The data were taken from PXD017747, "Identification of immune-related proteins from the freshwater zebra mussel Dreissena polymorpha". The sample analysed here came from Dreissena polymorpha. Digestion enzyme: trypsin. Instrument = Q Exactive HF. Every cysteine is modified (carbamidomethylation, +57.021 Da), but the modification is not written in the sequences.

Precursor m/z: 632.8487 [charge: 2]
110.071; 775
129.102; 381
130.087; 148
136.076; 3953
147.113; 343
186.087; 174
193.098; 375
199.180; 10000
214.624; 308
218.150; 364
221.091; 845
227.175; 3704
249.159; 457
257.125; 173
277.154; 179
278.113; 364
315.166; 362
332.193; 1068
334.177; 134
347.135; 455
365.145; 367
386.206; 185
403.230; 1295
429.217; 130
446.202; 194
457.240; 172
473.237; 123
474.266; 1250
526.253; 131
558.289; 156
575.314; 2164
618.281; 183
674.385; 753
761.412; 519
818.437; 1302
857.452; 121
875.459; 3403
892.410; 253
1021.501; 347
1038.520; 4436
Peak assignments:
147.113: y1 +K
218.150: y2 +A
332.193: y3 +N
403.230: y4 +A
474.266: y5 +A
575.314: y6 +T
674.385: y7 +V
761.412: y8 +S
818.437: y9 +G
875.459: y10 +G
1038.520: y11 +Y
227.175: b2 +II
129.102: y1-H2O
130.087: y1-NH3
315.166: y3-NH3
386.206: y4-NH3
457.240: y5-NH3
558.289: y6-NH3
857.452: y10-H2O
1021.501: y11-NH3
199.180: a2
186.087: internal-AN
193.098: internal-YG-CO
221.091: internal-YG
249.159: internal-IY-CO
257.125: internal-AAN
277.154: internal-IY
278.113: internal-YGG
334.177: internal-IYG
365.145: internal-YGGS
136.076: imm Y
Possible peptides:
1) IIYGGSVTAANAK, 0.99
Modified residues: none
Formula: C56H93N15O18
Monoisotopic mass: 1263.6823 Da
Error: +0.4 ppm
Share of listed intensity explained: 94%
Cleavages seen: 11 of 12
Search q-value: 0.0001
Stretches of unproven order: none